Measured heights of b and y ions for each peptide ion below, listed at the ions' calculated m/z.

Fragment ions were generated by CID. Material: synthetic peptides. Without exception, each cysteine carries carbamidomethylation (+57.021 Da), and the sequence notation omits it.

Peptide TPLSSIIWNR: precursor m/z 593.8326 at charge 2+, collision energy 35
175.119 1 y1
199.108 7 b2
289.162 12 y2
312.192 24 b3
351.208 1 y5 2+
394.724 1 y6 2+
399.224 17 b4
438.240 1 y7 2+
475.241 73 y3
486.256 10 b5
494.782 9 y8 2+
543.309 64 y9 2+
588.325 73 y4
599.340 5 b6
701.409 42 y5
712.424 19 b7
788.441 70 y6
875.473 100 y7
898.503 5 b8
988.557 38 y8
1012.546 2 b9
1085.610 2 y9

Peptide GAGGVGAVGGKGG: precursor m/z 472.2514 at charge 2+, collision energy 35
133.061 1 y2
186.087 5 b3
243.109 13 b4
261.156 4 y3
273.156 1 y7 2+
301.666 1 y8 2+
318.177 10 y4
342.177 51 b5
351.201 1 y9 2+
375.199 48 y5
379.711 1 y10 2+
399.199 8 b6
406.225 7 b11 2+
408.222 17 y11 2+
434.735 11 b12 2+
443.741 3 y12 2+
474.267 1 y6
545.304 11 y7
569.304 24 b8
602.326 100 y8
626.326 6 b9
683.347 4 b10
701.394 8 y9
758.416 4 y10
811.442 15 b11
815.437 9 y11
868.464 1 b12

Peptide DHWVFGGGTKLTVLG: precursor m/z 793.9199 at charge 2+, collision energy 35
253.093 5 b2
288.192 1 y3
366.237 1 y7 2+
389.239 2 y4
400.180 1 b7 2+
423.258 1 y9 2+
439.172 18 b3
479.214 2 b9 2+
502.324 2 y5
525.303 2 y11 2+
538.241 19 b4
543.262 1 b10 2+
599.804 5 b11 2+
630.419 4 y6
650.328 15 b12 2+
685.309 26 b5
699.862 43 b13 2+
731.466 5 y7
736.406 15 y14 2+
742.331 20 b6
756.404 100 b14 2+
788.488 1 y8
799.352 2 b7
845.509 4 y9
856.374 5 b8
902.531 10 y10
957.421 10 b9
1049.599 18 y11
1085.516 4 b10
1148.667 9 y12
1198.600 6 b11
1299.648 5 b12
1334.747 8 y13
1398.716 3 b13
1471.806 1 y14

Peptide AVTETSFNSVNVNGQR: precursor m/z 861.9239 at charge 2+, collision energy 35
272.160 1 b3
303.178 2 y2
360.199 17 y3
401.203 2 b4
437.230 1 y8 2+
474.242 59 y4
494.252 1 y9 2+
502.251 7 b5
567.786 1 y10 2+
573.310 20 y5
589.283 6 b6
611.302 1 y11 2+
661.826 3 y12 2+
687.353 100 y6
726.347 4 y13 2+
736.351 6 b7
776.871 19 y14 2+
786.422 22 y7
826.405 3 y15 2+
850.394 12 b8
873.454 31 y8
937.426 10 b9
987.497 37 y9
1036.495 21 b10
1134.565 21 y10
1150.537 10 b11
1221.597 21 y11
1249.606 37 b12
1322.645 9 y12
1363.649 11 b13
1420.670 3 b14
1451.687 1 y13
1548.729 4 b15
1552.735 1 y14

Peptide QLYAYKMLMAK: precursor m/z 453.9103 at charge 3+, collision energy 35
147.113 3 y1
175.099 2 y3 2+
218.150 9 y2
231.641 2 y4 2+
242.150 3 b2
297.161 17 y5 2+
349.190 20 y3
361.209 48 y6 2+
384.208 1 b6 2+
405.213 2 b3
442.740 50 y7 2+
462.274 27 y4
476.250 3 b4
478.259 67 y8 2+
506.270 1 b8 2+
559.790 100 y9 2+
593.315 36 y5
607.309 16 b10 2+
616.333 15 y10 2+
639.314 3 b5
721.410 3 y6
767.409 1 b6
884.473 1 y7
1011.533 1 b8